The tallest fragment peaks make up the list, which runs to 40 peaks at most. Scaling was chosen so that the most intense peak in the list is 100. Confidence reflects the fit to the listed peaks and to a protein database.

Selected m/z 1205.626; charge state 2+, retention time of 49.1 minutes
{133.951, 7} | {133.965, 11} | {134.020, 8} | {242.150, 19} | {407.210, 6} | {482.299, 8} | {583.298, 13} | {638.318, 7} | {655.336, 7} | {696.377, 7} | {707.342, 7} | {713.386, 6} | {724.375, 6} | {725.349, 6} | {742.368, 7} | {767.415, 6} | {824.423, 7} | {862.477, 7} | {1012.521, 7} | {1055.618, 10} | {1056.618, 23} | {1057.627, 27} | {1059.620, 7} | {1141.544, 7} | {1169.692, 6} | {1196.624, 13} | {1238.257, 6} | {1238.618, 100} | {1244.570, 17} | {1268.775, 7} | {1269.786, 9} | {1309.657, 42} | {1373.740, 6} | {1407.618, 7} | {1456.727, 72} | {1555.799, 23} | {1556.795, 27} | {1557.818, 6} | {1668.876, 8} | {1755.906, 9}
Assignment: LQLNDASLVFAPESSAALGFGFR
How sure: 0.99
Other possibilities: none found
Modified residues: none
Elemental formula: C110H168N28O33
Share of listed intensity explained: 66%
Bond coverage: 12 of 22
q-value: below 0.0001
Protein match: Elongation factor 4 (lepA, F0RGU4)
Position in protein: 316-338
Protein's organism: Cellulophaga lytica
Precursor neutral mass: 2409.237 Da
Assigned peaks: {"y12": 1238.618, "y14": 1456.727, "y13": 1309.657, "y15 M+1": 1556.795, "y15": 1555.799, "b2": 242.150, "parent-H2O++": 1196.624, "y5": 583.298, "y17": 1755.906, "y16": 1668.876, "b6": 655.336, "y6": 696.377, "b6-NH3": 638.318, "y10": 1012.521, "y11": 1141.544, "b7": 742.368, "y7": 767.415, "b7-H2O": 724.375, "b7-NH3": 725.349}

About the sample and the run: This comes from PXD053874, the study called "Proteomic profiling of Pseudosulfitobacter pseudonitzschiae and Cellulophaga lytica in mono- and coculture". Species in the dataset: Cellulophaga lytica and Pseudosulfitobacter pseudonitzschiae. Recorded for this sample: material: cells from agar colonies; medium: RMAR agar (1.2% agar). Proteins were subjected to digestion with trypsin. For these measurements the instrument was Orbitrap Exploris 480 and fragmentation was done by HCD.